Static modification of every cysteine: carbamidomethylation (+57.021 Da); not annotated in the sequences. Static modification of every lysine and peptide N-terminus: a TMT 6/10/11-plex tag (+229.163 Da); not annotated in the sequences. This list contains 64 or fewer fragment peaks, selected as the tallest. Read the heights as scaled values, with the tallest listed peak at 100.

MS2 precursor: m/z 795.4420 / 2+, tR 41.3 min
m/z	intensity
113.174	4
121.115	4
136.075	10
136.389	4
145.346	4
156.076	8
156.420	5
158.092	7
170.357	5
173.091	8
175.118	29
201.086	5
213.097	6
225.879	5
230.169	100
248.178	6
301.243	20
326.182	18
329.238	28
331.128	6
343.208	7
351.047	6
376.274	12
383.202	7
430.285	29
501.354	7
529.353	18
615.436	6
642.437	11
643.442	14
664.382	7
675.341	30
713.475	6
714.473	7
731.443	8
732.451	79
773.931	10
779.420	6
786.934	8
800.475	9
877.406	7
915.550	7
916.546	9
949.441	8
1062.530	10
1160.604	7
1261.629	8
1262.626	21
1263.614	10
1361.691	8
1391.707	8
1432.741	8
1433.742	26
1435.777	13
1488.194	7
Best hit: VTVLASDGSSTPAR (99%)
Modifications: only the fixed ones
Calculated monoisotopic mass: 1588.8623 Da
Precursor error: +4.5 ppm
Intensity explained: 45%
Residues the ladder does not order: S6-D7, G8-T11, P12-A13
Interpreted peaks: intact tag (230.169) | y7 (675.341) | y1 (175.118) | b2 (430.285) | b1 (329.238) | a1 (301.243) | y3-NH3 (326.182) | b3 (529.353) | b4 (642.437) | y13 (1261.629) | y1-NH3 (158.092) | y3 (343.208) | y9 (877.406) | a3 (501.354) | b5 (713.475)

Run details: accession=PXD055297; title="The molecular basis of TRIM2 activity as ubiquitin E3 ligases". The study's record names Homo sapiens and Mus musculus. Peptides were generated by digestion with trypsin. Peptides were fragmented with HCD.